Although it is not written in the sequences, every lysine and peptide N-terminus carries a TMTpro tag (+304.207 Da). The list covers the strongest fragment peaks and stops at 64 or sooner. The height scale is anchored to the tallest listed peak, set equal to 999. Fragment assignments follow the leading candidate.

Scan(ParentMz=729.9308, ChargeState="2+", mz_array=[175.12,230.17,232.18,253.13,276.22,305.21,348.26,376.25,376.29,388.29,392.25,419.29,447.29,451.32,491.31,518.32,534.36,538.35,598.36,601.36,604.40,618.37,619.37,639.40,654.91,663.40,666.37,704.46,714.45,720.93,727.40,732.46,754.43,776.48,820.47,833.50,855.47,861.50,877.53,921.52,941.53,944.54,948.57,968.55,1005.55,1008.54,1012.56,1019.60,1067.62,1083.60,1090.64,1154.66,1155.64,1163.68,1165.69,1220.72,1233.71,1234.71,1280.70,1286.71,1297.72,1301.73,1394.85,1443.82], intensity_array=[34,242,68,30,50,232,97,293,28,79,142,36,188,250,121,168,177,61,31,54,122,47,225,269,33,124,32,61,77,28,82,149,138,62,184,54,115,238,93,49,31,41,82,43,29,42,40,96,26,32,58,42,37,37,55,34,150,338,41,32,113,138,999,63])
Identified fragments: {"cleaved tag": 305.21, "a1+": 348.26, "b1+": 376.25, "a2+": 419.29, "b2+": 447.29, "y1+": 451.32, "b3+": 518.32, "y2-CH4SO+": 534.36, "y2+": 598.36, "b4-H2O+": 601.36, "b4+": 619.37, "y3-CH4SO+": 663.40, "a5+": 704.46, "b5-H2O+": 714.45, "y3+": 727.40, "b5+": 732.46, "y4-CH4SO+": 776.48, "a6+": 833.50, "b6+": 861.50, "y5-CH4SO+": 877.53, "y5+": 941.53, "b7-CH4SO+": 944.54, "y6-CH4SO+": 948.57, "b7+": 1008.54, "y6+": 1012.56, "y7-CH4SO+": 1019.60, "y7+": 1083.60}
Candidates, best first:
1. AAATIEM(+15.99)K (0.99)
Modified residues: oxidation on M7
Backbone bonds with an ion: 7 of 7
Organism: Mus musculus
Residues whose order the peaks leave open: none

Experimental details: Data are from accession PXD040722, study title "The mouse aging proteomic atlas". Taxonomy: Mus musculus. Experimental condition: strain: C57BL/6J; genotype: wild type; mixed in run: ages 6, 15, 24 and 30 months. Digestion: trypsin. Instrument of acquisition: Orbitrap Fusion Lumos.